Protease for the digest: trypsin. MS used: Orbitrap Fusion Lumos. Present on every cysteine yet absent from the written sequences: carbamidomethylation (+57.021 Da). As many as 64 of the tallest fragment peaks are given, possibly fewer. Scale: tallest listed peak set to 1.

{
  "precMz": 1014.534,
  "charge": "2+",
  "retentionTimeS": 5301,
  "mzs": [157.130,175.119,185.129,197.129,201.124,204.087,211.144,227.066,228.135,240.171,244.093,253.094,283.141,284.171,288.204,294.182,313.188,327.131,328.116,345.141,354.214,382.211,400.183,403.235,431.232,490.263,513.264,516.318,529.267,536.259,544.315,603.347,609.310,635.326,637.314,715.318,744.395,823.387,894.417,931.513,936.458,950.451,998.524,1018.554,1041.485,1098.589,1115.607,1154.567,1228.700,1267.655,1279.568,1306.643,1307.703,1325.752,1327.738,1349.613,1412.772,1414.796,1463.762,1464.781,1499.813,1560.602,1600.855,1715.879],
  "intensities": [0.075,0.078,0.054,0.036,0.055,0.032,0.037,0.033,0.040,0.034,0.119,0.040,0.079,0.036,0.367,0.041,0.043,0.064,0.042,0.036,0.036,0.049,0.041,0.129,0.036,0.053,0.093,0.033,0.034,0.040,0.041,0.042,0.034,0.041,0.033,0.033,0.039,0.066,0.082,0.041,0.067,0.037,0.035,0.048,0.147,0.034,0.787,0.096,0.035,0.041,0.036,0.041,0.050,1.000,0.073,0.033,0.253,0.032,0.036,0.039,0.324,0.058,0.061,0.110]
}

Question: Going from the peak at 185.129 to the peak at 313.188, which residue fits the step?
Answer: The gap is 128.059, which matches glutamine (Q), residue mass 128.059.

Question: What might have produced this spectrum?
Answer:
1. AIQDTSSPLPSSQIISDLR, firm

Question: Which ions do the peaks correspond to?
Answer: 1325.752 -> y12; 1115.607 -> y10; 288.204 -> y2; 1499.813 -> y14; 1412.772 -> y13; 403.235 -> y3; 244.093 -> internal-QD; 1715.879 -> y16; 513.264 -> internal-PSSQI; 175.119 -> y1; 327.131 -> internal-QDT-H2O; 1600.855 -> y15; 201.124 -> internal-IS; 185.129 -> b2; 490.263 -> y4; 1018.554 -> y9; 313.188 -> b3; 603.347 -> y5; 400.183 -> internal-PSSQ; 931.513 -> y8; 211.144 -> internal-PL; 345.141 -> internal-QDT; 1228.700 -> y11; 529.267 -> b5; 1098.589 -> y10-NH3

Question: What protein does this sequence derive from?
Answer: Sulfatase N-terminal domain-containing protein (g.16853, A0A1B6EYZ5, Cuerna arida), residues 58 to 76.

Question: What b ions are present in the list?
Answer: b2, b3 and b5.

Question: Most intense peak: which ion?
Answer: Peak at m/z 1325.752, assigned y12: the last 12 residues (PLPSSQIISDLR), charge 1+.

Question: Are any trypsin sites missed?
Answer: None.